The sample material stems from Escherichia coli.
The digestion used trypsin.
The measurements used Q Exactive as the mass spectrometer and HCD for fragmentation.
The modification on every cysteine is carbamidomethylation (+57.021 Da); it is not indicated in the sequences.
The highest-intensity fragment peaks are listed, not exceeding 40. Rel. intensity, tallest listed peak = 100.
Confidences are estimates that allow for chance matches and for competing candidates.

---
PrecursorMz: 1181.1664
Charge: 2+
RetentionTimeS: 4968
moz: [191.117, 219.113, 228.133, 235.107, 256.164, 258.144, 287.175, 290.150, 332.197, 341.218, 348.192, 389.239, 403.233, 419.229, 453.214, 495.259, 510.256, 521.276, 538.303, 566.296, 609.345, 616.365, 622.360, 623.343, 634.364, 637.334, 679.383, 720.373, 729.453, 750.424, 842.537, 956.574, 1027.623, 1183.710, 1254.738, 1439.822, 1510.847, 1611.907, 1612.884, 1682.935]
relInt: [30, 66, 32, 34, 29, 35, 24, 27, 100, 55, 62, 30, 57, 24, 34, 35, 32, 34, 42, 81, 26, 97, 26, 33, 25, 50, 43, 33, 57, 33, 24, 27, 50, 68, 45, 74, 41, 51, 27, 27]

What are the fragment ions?
191.117 (a2), 219.113 (b2), 228.133 (NL internal), 235.107 (YA internal), 256.164 (ALA internal), 258.144 (y2-H2O), 332.197 (b3), 341.218 (NLL internal), 348.192 (LYA internal), 389.239 (y3), 419.229 (YALA internal), 495.259 (b4), 538.303 (a5), 566.296 (b5), 616.365 (y5), 679.383 (b6), 729.453 (y6), 750.424 (b7), 842.537 (y7), 956.574 (y8), 1027.623 (y9), 1183.710 (y11), 1254.738 (y12), 1439.822 (y14), 1510.847 (y15), 1611.907 (y16), 1682.935 (y17)

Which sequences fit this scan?
1. AFLYALATAGQAGVANLLNLIEK [99%]

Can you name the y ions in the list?
y3, y5, y6, y7, y8, y9, y11, y12, y14, y15, y16 and y17.

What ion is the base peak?
The ion at m/z 332.197 is b3, corresponding to the first 3 residues (AFL), charge 1+.

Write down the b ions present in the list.
b2, b3, b4, b5, b6 and b7.

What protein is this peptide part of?
L-lactate dehydrogenase (lldD, Q8XDF7), residues 331 to 353.